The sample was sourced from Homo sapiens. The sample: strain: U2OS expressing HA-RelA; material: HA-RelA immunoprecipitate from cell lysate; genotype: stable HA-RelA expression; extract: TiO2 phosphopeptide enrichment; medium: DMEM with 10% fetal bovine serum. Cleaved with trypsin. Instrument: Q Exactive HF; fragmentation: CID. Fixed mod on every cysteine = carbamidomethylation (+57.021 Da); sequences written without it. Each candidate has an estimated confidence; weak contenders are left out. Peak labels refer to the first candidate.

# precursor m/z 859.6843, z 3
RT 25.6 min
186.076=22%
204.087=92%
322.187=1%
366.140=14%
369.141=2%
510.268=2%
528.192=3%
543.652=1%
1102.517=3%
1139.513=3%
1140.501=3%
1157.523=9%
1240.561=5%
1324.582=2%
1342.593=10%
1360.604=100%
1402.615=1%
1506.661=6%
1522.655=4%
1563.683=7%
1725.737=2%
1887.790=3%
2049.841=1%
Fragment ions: y(2) +FR at 322.187 | y(4) +ST at 510.268 | b(3)-H2O at 369.141 | HexNAc-H2O oxonium at 186.076 | HexNAc oxonium at 204.087 | HexHexNAc oxonium at 366.140 | Hex2HexNAc oxonium at 528.192 | Y0 at 1157.523 | Y1 at 1360.604 | Y2 at 1563.683 | Y3 at 1725.737 | Y4 at 1887.790 | Y5 at 2049.841
Best match: EEQFNSTFR with an N-glycan of about 1420 Da, composition not settled
Conf.: 0.90
Other contenders: -